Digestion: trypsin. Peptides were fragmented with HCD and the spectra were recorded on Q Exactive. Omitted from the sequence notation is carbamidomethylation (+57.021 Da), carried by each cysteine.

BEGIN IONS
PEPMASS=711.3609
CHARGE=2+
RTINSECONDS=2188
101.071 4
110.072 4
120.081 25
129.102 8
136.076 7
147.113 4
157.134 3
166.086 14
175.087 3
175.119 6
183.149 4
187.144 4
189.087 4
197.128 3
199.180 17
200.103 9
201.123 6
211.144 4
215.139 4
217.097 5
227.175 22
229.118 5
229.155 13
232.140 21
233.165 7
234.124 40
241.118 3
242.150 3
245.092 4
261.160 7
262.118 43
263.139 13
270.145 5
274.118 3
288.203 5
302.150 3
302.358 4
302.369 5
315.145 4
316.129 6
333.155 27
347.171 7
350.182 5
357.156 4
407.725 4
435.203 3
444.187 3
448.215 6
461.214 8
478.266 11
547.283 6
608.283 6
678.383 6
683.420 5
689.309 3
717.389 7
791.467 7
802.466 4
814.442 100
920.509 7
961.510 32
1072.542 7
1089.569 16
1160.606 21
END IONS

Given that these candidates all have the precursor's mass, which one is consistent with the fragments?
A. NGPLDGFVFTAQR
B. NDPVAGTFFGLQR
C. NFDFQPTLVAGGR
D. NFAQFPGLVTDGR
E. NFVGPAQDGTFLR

Best fit: D
Matches (b and y ions) = 1 for A, 1 for B, 4 for C, 15 for D and 4 for E.

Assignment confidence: firm, 99%
Fragment annotation:
mz,ion
101.071,Q immonium
120.081,F immonium
175.119,y1
200.103,int. AQ
201.123,int. VT
232.140,y2
234.124,a2
245.092,b2-NH3
262.118,b2
302.150,int. FPG
315.145,b3-H2O
316.129,b3-NH3
333.155,b3
347.171,y3
407.725,y8++
444.187,b4-NH3
448.215,y4
461.214,b4
547.283,y5
608.283,b5
717.389,y7
814.442,y8
961.510,y9
1072.542,y10-NH3
1089.569,y10
1160.606,y11